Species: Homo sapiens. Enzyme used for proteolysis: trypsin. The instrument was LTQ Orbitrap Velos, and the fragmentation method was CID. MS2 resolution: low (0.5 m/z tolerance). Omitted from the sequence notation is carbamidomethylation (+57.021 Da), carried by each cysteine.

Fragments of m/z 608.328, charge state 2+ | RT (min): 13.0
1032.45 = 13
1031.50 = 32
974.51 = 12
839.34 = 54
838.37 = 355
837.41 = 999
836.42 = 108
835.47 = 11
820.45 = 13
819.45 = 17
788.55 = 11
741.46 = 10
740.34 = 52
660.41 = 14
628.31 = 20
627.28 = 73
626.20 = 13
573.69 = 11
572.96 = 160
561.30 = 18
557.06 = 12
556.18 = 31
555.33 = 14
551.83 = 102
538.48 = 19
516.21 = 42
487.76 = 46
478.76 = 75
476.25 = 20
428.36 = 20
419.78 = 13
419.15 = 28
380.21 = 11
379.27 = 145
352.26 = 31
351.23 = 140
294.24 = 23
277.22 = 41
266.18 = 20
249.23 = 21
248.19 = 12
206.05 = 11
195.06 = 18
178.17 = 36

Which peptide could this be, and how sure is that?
{"IAGHPLAQNER[Label:13C(6)15N(4)]": 0.99}

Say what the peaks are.
837.41  y7
838.37  y7 13C
379.27  b4
351.23  a4
551.83  y10++
478.76  y8-H2O++
627.28  y5
740.34  y6
487.76  y8++
556.18  y4
419.15  y7++
428.36  y3
476.25  b5
628.31  y5 13C
660.41  b7
557.06  y4 13C
380.21  b4 13C
741.46  y6 13C

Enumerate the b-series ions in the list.
b4, b5 and b7.